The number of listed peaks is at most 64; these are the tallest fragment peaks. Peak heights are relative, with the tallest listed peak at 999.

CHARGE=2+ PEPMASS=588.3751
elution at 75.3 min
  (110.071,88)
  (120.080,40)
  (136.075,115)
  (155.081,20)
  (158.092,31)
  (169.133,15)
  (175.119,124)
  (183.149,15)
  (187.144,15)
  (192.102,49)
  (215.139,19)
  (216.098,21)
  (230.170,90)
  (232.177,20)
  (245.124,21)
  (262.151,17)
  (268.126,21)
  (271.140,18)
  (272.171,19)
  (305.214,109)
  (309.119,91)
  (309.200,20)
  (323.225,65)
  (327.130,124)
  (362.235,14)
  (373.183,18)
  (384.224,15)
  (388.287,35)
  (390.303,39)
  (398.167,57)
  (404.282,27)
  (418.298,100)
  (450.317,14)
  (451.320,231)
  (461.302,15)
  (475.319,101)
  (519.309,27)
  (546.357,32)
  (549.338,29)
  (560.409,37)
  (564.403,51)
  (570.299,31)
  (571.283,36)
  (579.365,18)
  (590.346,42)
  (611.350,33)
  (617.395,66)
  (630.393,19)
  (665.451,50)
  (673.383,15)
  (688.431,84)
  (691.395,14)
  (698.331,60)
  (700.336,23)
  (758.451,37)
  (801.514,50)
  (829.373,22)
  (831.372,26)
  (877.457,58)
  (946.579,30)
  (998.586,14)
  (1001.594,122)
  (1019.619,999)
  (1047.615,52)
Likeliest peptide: [TMTpro]-LQAALISR
Conf.: 0.99
PTMs: a TMTpro tag on the N-terminus | Molecular formula: C46[13C]7H95N13[15N]2O14 | Calculated mass: 1174.7358 Da | Protein match: Golgb1 protein (Golgb1, B2RWW2) | Position in protein: 1474-1481 | Neutral mass: 1174.736 Da | Order not fixed by the main ion series: none
Fragment annotation:
158.092	y(1)-NH3
175.119	y(1)
245.124	y(2)-NH3
262.151	y(2)
305.214	intact tag
390.303	a(1)
418.298	b(1)
546.357	b(2)
579.365	p-H2O++
617.395	b(3)
630.393	y(6)
688.431	b(4)
758.451	y(7)
801.514	b(5)

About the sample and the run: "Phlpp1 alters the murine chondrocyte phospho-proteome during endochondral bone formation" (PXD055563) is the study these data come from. Taxonomy: Mus musculus. Experimental condition: material: chondrocytes; extract: total protein (unenriched); fraction: 02. Protease used: trypsin. Acquisition instrument: Orbitrap Fusion Lumos.